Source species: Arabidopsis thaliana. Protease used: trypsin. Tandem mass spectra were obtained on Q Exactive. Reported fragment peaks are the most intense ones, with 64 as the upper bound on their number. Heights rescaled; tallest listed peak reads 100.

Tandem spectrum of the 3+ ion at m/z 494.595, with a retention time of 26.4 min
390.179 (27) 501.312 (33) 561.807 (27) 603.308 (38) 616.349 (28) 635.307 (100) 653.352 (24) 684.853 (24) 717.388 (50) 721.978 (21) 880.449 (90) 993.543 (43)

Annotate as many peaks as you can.
501.312: y4; 616.349: y5 +D; 717.388: y6 +T; 880.449: y7 +Y; 993.543: y8 +L; 635.307: y10^2 +M(+15.99)E; 684.853: y11^2 +V; 603.308: y10-64^2

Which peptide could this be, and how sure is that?
IVM(+15.99)ELYTDKTPR 0.99

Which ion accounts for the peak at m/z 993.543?
At m/z 993.543: y8, corresponding to the last 8 residues (LYTDKTPR), charge 1+.